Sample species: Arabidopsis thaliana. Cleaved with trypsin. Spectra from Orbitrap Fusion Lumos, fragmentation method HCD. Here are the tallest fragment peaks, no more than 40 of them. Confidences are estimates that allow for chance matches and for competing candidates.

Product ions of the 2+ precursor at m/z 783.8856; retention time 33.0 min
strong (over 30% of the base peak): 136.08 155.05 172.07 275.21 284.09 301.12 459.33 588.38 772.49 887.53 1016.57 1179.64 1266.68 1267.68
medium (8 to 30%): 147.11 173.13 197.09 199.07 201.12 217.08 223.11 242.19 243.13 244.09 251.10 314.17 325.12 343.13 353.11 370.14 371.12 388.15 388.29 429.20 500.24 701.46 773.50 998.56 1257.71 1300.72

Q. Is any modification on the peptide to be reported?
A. Nope.

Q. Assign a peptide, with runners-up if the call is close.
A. GNESYEDAIEALKK
Confidence: 99%
Other possibilities: n/a

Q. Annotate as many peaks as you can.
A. 136.08 immonium Y | 147.11 y1 | 155.05 b2-NH3 | 172.07 b2 | 199.07 int. ES-H2O | 217.08 int. ES | 223.11 int. SY-CO | 242.19 int. LK | 243.13 int. IE | 244.09 int. NE | 251.10 int. SY | 275.21 y2 | 284.09 b3-NH3 | 301.12 b3 | 314.17 int. AIE | 370.14 b4-H2O | 371.12 b4-NH3 | 388.15 b4 | 388.29 y3 | 429.20 int. EDAI | 459.33 y4 | 588.38 y5 | 701.46 y6 | 772.49 y7 | 887.53 y8 | 998.56 y9-H2O | 1016.57 y9 | 1179.64 y10 | 1266.68 y11 | 1267.68 y11 iso1

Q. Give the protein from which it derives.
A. Beta carbonic anhydrase 2, chloroplastic (BCA2, P42737), residues 74 to 87; number of other genes with the same peptide: 4.

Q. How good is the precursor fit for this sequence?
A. The calculated m/z comes out at 783.8859, for an error of -0.4 ppm.

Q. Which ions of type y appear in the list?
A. y1, y2, y3, y4, y5, y6, y7, y8, y9, y10 and y11.

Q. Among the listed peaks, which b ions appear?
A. b2, b3 and b4.